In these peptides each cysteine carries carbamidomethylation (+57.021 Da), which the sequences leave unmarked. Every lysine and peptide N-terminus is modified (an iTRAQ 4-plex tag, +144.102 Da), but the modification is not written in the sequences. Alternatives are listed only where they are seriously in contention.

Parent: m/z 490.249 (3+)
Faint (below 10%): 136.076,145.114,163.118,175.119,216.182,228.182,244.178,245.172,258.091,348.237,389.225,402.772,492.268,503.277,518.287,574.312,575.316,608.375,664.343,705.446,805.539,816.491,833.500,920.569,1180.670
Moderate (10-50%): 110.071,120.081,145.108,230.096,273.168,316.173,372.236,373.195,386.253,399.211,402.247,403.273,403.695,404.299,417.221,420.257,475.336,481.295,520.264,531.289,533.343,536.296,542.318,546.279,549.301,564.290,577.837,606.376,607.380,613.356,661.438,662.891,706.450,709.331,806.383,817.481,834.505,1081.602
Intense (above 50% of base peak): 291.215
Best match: GNTFVPCEEK
Assignment confidence: very strong
Modifications: only the fixed ones
Formula: C58[13C]6H101N15[15N]2O20S
Matched intensity: 43%
Bond coverage: 8 of 9
Protein: Disintegrin and metalloproteinase domain-containing protein 7 (Adam7, O35227)
Order not fixed by the main ion series: G1-N2
Identified fragments:
120.081	imm(F)
145.108	tag ion
291.215	y1
316.173	b2
389.225	a3
399.211	b3-H2O
402.247	y2-H2O
403.695	y5^2+
417.221	b3
420.257	y2
531.289	y3-H2O
536.296	a4
546.279	b4-H2O
549.301	y3
564.290	b4
709.331	y4
806.383	y5

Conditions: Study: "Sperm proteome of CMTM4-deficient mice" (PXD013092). organism=Mus musculus. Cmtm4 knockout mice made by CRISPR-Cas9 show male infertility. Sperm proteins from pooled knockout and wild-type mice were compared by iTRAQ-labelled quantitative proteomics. Recorded for this sample: material: sperm; itraq mix: Cmtm4 knockout and wild type. Protease used: trypsin. The peptides were measured on Q Exactive.